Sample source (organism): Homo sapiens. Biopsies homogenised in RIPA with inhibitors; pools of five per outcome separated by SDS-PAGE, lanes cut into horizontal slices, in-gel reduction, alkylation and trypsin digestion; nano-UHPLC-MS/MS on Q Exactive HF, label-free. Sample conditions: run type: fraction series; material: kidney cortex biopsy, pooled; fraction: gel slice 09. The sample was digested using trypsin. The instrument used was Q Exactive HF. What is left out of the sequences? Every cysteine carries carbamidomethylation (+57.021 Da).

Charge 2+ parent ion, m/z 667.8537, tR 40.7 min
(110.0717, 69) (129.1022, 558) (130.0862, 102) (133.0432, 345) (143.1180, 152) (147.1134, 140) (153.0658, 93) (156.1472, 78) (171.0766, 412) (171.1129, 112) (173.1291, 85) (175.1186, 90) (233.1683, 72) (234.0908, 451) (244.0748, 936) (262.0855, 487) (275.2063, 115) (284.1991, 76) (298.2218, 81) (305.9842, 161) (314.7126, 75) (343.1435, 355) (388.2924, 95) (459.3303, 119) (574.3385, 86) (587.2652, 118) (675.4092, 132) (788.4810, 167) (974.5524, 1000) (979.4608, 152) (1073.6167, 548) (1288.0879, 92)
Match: CTVGEITDALKK
Match confidence: confident, 99%
Alternatives: none
Modifications: only the fixed ones | Precursor error: +1.3 ppm | Share of listed intensity explained: 73% | Bond coverage: 8 of 11 | Precursor neutral mass: 1333.693 Da | Order not fixed by the main ion series: C1-T2, G4-E5, T7-D8
Assignments: 129.1022 = y1-H2O | 130.0862 = y1-NH3 | 133.0432 = a1 | 147.1134 = y1 | 234.0908 = a2 | 244.0748 = b2-H2O | 262.0855 = b2 | 275.2063 = y2 | 343.1435 = b3-H2O | 388.2924 = y3 | 459.3303 = y4 | 675.4092 = y6 | 788.4810 = y7 | 974.5524 = y9 | 1073.6167 = y10